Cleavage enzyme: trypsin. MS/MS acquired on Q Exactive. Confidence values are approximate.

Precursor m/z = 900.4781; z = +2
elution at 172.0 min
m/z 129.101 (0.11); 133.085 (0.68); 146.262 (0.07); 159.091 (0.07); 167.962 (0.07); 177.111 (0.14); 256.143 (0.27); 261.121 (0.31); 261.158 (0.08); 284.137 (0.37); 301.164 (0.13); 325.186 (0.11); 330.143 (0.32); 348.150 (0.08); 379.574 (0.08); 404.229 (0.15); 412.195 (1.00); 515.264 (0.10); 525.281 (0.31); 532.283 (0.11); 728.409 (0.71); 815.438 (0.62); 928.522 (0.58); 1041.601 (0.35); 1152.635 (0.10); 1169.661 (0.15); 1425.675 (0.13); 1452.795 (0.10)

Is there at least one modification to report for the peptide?
Yes, it is modified: acetylation on the N-terminus.

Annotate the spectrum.
  129.101 y1-H2O+
  159.091 immonium W
  256.143 int. PW-CO
  261.121 b2+
  284.137 int. PW
  325.186 int. PVQ
  330.143 b3-H2O+
  348.150 b3+
  404.229 y3+
  412.195 int. PWQ
  515.264 y4-NH3+
  525.281 int. PWQI
  532.283 y4+
  728.409 y6+
  815.438 y7+
  928.522 y8+
  1041.601 y9+
  1152.635 y10-NH3+
  1169.661 y10+
  1452.795 y12+

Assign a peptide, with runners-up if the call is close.
* (+42.01)-AFSPWQILSPVQWAK, confident, 99%